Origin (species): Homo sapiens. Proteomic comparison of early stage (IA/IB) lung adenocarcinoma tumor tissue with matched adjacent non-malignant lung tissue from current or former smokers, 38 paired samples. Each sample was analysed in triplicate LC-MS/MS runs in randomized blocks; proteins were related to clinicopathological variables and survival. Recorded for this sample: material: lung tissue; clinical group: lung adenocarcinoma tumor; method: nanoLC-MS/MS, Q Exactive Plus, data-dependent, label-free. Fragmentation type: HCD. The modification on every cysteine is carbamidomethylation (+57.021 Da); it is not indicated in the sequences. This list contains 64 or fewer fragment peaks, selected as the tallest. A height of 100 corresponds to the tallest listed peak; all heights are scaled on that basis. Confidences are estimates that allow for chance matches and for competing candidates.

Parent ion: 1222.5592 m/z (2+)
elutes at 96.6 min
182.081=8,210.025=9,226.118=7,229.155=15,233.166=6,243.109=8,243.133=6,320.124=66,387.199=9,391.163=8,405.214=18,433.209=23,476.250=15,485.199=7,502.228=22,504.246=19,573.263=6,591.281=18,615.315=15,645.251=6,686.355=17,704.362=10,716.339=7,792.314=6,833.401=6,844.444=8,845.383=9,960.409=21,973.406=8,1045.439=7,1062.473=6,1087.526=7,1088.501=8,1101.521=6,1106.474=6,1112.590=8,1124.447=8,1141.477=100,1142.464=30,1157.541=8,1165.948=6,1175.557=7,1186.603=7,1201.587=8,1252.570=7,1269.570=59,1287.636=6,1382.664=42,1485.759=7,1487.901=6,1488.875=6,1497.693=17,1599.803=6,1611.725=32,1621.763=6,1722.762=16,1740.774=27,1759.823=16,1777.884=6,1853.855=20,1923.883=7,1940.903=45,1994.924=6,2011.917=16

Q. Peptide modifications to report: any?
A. Negative.

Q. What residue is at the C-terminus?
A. Tyrosine, written Y.

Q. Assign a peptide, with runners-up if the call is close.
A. GDFLASLENDIKPAFGTNQEDY
Match probability: 0.99
Next best: none

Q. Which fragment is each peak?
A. y1 at 182.08 | NQ internal at 243.11 | LE internal at 243.13 | b3 at 320.12 | a4 at 405.21 | b4 at 433.21 | a5 at 476.25 | b5 at 504.25 | b6-H2O at 573.26 | b6 at 591.28 | b7-H2O at 686.36 | b7 at 704.36 | b8 at 833.40 | y8 at 973.41 | b10-NH3 at 1045.44 | b10 at 1062.47 | y10-NH3 at 1124.45 | y10 at 1141.48 | b11-H2O at 1157.54 | b11 at 1175.56 | y11-NH3 at 1252.57 | y11 at 1269.57 | y12 at 1382.66 | y13 at 1497.69 | y14 at 1611.73 | y15-H2O at 1722.76 | y15 at 1740.77 | y16 at 1853.86 | y17-NH3 at 1923.88 | y17 at 1940.90 | y18-NH3 at 1994.92 | y18 at 2011.92